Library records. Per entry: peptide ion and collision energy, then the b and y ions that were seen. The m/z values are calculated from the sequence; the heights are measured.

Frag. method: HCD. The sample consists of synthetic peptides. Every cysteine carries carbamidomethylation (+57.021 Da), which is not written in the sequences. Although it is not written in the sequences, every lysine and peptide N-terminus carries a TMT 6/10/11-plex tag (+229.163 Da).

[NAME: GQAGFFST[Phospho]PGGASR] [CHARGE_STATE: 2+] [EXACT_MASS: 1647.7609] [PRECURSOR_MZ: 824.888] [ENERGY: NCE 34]
	175.119	0.28 y1
	262.151	0.04 y2
	287.192	0.10 b1
	333.188	0.03 y3
	390.210	0.05 y4
	415.250	0.20 b2
	447.231	0.02 y5
	486.287	0.10 b3
	543.309	0.12 b4
	544.284	1.00 y6
	690.377	0.22 b5
	837.446	0.25 b6
	924.478	0.04 b7
$$$$

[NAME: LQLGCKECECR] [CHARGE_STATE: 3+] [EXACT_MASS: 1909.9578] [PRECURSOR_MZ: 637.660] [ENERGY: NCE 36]
	175.119	0.49 y1
	335.150	1.00 y2
	343.254	0.54 b1
	464.192	0.05 y3
	471.313	0.59 b2
	555.765	0.06 y6 2+
	579.857	0.31 b6 2+
	584.397	0.22 b3
	624.223	0.30 y4
	635.781	0.08 y7 2+
	641.418	0.17 b4
	644.378	0.52 b7 2+
	664.291	0.32 y8 2+
	720.833	0.34 y9 2+
	724.394	0.31 b8 2+
	753.265	0.15 y5
	784.863	0.56 y10 2+
	788.915	0.92 b9 2+
	801.449	0.08 b5
	868.930	0.51 b10 2+
	1110.523	0.03 y6
	1327.575	0.14 y8
	1440.660	0.08 y9
$$$$

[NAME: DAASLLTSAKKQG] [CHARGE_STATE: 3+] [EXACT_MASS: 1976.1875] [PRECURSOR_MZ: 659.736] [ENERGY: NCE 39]
	345.197	1.00 b1
	416.234	0.49 b2
	459.810	0.12 y4 2+
	487.271	0.53 b3
	495.329	0.14 y5 2+
	538.845	0.24 y6 2+
	561.356	0.39 y3
	574.303	0.75 b4
	589.369	0.24 y7 2+
	645.911	0.16 y8 2+
	687.387	0.63 b5
	702.453	0.10 y9 2+
	708.927	0.14 b10 2+
	745.969	0.20 y10 2+
	781.488	0.12 y11 2+
	800.472	0.37 b6
	817.006	0.20 y12 2+
	901.519	0.29 b7
	918.614	0.12 y4
	988.551	0.06 b8
	989.651	0.08 y5
	1076.683	0.18 y6
	1177.730	0.18 y7
	1290.815	0.12 y8
	1490.931	0.02 y10
$$$$

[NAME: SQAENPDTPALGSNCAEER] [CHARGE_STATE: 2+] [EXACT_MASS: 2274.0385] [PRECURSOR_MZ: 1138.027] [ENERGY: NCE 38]
	175.119	0.56 y1
	304.162	0.49 y2
	317.202	0.65 b1
	433.204	0.06 y3
	445.261	0.98 b2
	504.241	0.13 y4
	516.298	0.64 b3
	645.341	0.98 b4
	664.272	0.11 y5
	759.383	1.00 b5
	778.315	0.11 y6
	856.436	0.08 b6
	865.347	0.11 y7
	922.368	0.30 y8
	971.463	0.57 b7
	1035.452	0.18 y9
	1072.511	0.21 b8
	1106.490	0.10 y10
	1169.564	0.06 b9
	1203.542	0.66 y11
	1240.601	0.09 b10
	1304.590	0.89 y12
	1353.685	0.02 b11
	1410.706	0.02 b12
	1419.617	0.08 y13
	1516.670	0.38 y14
	1630.713	0.10 y15
	1759.755	0.05 y16
	1830.792	0.04 y17
$$$$